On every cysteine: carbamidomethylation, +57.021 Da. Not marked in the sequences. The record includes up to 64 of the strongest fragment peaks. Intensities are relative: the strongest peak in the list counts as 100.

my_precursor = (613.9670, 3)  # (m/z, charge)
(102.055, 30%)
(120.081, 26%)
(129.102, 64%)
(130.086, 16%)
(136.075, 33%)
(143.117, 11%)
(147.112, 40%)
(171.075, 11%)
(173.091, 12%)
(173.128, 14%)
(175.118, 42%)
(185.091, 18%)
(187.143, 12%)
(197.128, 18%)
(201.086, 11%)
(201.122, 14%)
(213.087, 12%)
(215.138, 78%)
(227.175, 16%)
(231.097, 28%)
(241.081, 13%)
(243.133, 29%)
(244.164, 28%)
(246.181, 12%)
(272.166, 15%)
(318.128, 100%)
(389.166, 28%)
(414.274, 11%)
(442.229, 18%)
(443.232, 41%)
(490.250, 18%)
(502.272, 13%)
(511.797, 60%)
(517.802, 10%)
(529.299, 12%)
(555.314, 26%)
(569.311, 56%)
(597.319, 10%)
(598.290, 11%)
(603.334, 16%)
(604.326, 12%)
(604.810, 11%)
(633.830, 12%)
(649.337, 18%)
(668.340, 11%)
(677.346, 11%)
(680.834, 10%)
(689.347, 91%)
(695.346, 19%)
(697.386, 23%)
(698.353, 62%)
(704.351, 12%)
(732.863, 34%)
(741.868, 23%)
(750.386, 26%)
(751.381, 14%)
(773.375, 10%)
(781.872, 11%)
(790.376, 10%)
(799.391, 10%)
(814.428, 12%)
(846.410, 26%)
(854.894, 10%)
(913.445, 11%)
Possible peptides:
  IEDSEEN(+0.98)GVFKYRPR, probability 98%
Molecular formula: C80H122N22O28; Precursor mass error: -0.4 ppm; Bonds covered: 7 of 14; Taxon: Homo sapiens
Identified fragments: y1 (175.12) | y8^2 (511.80) | y9^2 (569.31) | y10^2 (633.83) | y11^2 (698.35) | y12^2 (741.87) | b2 (243.13) | y11-H2O^2 (689.35) | y12-H2O^2 (732.86) | y13-H2O^2 (790.38) | y14-H2O^2 (854.89) | a2 (215.14) | imm E (102.06) | imm F (120.08) | imm Y (136.08)

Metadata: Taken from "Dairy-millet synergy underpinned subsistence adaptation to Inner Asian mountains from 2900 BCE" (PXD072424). Biological source: Homo sapiens. Palaeoproteomic analysis of archaeological human dental calculus from a long-used mountain cemetery, spanning about 3000 BCE to 1400 CE. It traces dairy consumption, including the milk species, over time alongside isotope evidence for millet consumption. Each run is calculus from one individual, with one individual injected twice. Sample details: material: dental calculus; extract: EDTA demineralization, FASP tryptic digest. Peptides were produced with trypsin as the protease. The peptides were measured on Q Exactive HF.